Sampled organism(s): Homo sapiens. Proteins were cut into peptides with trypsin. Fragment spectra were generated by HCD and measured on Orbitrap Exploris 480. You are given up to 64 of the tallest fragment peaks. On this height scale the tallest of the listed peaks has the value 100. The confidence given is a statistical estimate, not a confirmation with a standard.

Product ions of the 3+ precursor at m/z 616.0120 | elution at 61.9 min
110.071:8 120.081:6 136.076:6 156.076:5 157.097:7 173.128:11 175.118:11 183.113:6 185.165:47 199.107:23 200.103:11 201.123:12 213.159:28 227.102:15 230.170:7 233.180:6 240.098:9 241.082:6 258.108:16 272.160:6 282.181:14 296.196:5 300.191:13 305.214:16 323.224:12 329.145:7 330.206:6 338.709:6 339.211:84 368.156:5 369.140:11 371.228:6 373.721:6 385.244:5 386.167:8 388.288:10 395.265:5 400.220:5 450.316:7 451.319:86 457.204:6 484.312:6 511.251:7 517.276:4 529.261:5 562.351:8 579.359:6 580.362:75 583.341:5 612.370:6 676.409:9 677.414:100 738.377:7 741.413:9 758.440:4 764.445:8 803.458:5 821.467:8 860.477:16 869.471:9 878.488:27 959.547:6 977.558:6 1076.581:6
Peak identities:
- y3, 677.41
- y1, 451.32
- y3^2, 339.21
- y2, 580.36
- a2, 185.17
- b2, 213.16
- y6, 878.49
- int. PE-CO, 199.11
- y6-H2O, 860.48
- int. QE, 258.11
- intact tag, 305.21
- int. PE, 227.10
- b3-H2O, 282.18
- b3, 300.19
- int. LS, 201.12
- int. AQ, 200.10
- int. LS-CO, 173.13
- int. QE-H2O, 240.10
- b8, 869.47
- b7, 741.41
- y2-H2O, 562.35
- y5, 821.47
- y4, 764.45
- int. QEQ, 386.17
- int. VG, 157.10
- int. AQE, 329.15
- int. SLA, 272.16
- int. LS-H2O, 183.11
- y3-H2O^2, 330.21
- y4-H2O^2, 373.72
- b5, 484.31
- b6, 612.37
- y7-H2O, 959.55
- int. AQEQ, 457.20
- y7, 977.56
- int. LSLA, 385.24
- y5-H2O, 803.46
- b4-H2O, 395.27
- int. QEQ-H2O, 368.16
- int. SLAQ, 400.22
Proposed sequence: VLSLAQEQVGGSPEK[TMTpro] [secure, 99%]
Modified residues: a TMTpro tag on K15
Formula: C74[13C]7H137N19[15N]2O27
Mass error: -1.4 ppm
Bonds covered: 12 of 14
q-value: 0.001
Neutral mass: 1845.014 Da